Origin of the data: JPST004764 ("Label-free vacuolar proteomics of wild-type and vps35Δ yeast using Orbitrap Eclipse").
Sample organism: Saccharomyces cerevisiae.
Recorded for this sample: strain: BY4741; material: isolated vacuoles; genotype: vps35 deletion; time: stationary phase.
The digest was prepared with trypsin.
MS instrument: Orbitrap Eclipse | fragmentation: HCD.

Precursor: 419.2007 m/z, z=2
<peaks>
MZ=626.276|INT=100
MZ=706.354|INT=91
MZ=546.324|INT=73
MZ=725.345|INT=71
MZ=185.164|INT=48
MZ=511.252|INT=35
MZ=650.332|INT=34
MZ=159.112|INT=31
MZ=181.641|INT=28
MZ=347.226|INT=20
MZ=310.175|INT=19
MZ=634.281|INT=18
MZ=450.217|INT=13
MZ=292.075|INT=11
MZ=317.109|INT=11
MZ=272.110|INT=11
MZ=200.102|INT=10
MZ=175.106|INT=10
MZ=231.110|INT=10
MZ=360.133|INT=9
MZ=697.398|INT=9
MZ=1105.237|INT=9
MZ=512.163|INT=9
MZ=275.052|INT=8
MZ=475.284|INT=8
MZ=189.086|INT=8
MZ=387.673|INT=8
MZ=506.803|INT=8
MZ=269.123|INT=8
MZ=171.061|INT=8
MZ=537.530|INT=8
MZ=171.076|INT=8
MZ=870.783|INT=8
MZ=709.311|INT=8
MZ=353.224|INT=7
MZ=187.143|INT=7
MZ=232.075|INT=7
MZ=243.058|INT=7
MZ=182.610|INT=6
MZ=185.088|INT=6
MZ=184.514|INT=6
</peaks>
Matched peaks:
347.226 → y3
475.284 → y4
546.324 → y5
706.354 → y6
292.075 → b2
360.133 → int(C[Carbamidomethyl]AQ)
First choice: MC[Carbamidomethyl]AQSLK
Confidence: 0.98
Other possibilities: none in contention
Mods: carbamidomethylation on C2
Bonds covered: 4 of 6
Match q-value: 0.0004
Protein's organism: Saccharomyces cerevisiae
Order not fixed by the main ion series: S5-K7